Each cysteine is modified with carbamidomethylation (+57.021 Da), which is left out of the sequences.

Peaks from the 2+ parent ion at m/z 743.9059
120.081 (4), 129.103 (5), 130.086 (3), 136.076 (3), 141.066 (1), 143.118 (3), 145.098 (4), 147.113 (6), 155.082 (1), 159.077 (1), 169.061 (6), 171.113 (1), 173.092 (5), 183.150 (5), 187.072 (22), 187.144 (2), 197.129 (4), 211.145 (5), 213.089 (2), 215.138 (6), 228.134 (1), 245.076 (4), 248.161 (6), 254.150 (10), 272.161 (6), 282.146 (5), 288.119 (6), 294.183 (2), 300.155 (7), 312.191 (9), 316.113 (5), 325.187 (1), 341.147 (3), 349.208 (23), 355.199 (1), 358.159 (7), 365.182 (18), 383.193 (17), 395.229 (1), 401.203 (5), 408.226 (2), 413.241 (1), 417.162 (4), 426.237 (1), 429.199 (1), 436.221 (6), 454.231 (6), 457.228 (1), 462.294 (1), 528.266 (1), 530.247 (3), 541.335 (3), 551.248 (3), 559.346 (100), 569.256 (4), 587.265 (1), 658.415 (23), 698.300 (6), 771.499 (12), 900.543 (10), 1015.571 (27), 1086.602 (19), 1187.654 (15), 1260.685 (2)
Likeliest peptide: EGLTADEIVPITTK
ID confidence: 0.99
Not ruled out: none in contention
Modifications: none
Error: +3.1 ppm
From protein: 3-ketoacyl-CoA thiolase (BJF96_g5580, A0A2J8C2M8)
Location: 206-219
Species: Verticillium dahliae
Labelled peaks: 129.103 is y(1)-H2O, 130.086 is y(1)-NH3, 143.118 is internal-GL-CO, 145.098 is internal-TA-CO, 147.113 is y(1), 155.082 is internal-TA-H2O, 159.077 is a(2), 169.061 is b(2)-H2O, 171.113 is internal-GL, 173.092 is internal-TA, 183.150 is internal-PI-CO, 187.072 is b(2), 187.144 is internal-LT-CO, 197.129 is internal-VP, 211.145 is internal-PI, 215.138 is internal-LT, 245.076 is internal-DE, 248.161 is y(2), 272.161 is a(3), 282.146 is b(3)-H2O, 288.119 is internal-TAD, 294.183 is internal-PIT-H2O, 300.155 is b(3), 312.191 is internal-PIT, 316.113 is internal-ADE, 349.208 is y(3), 358.159 is internal-DEI, 383.193 is b(4)-H2O, 401.203 is b(4), 413.241 is internal-PITT, 417.162 is internal-TADE, 429.199 is internal-ADEI, 454.231 is b(5)-H2O, 457.228 is internal-DEIV, 462.294 is y(4), 541.335 is y(5)-H2O, 559.346 is y(5), 569.256 is b(6)-H2O, 587.265 is b(6), 658.415 is y(6), 698.300 is b(7)-H2O, 771.499 is y(7), 900.543 is y(8), 1015.571 is y(9), 1086.602 is y(10), 1187.654 is y(11)

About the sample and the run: The sample was obtained from Verticillium dahliae JR2. Experimental condition: strain: JR2; material: mycelium; medium: potato dextrose medium; time: 72 h growth; extract: GFP-Trap affinity pull-down. Protein cleavage by trypsin. Source instrument: Q Exactive HF. Charge deconvolution was applied to those fragments whose charge was readable.